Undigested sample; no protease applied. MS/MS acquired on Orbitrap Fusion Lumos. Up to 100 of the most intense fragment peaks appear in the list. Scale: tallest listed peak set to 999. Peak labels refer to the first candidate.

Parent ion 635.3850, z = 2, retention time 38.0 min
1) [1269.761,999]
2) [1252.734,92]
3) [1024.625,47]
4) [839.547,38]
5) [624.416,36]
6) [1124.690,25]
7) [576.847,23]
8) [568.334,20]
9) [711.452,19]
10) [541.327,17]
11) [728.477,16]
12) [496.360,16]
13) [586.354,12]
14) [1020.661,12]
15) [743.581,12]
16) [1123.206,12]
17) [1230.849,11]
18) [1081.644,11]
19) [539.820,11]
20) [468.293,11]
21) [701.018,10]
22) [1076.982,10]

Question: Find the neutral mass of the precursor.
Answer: First m/z − 1.00728, then × 2: 1268.755 Da.

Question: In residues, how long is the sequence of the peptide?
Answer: 12 residues.

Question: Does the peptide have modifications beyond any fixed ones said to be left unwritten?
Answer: No.

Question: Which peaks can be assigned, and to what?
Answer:
496.360,b_4
624.416,b_5 +Q
711.452,b_6 +S
839.547,b_7 +K
1024.625,b_9 +NA
1081.644,b_10 +G
541.327,b_10^2
576.847,b_11^2 +A
468.293,b_8-18^2
568.334,b_11-17^2
1269.761,prec

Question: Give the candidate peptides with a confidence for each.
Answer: RILLQSKNAGAV
Confidence in the match: very high
Alternatives: none

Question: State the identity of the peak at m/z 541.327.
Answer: The peak at m/z 541.327 comes from b_10^2, that is, the first 10 residues (RILLQSKNAG), charge 2+.

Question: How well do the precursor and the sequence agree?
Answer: Error -0.8 ppm vs. calculated m/z 635.3855.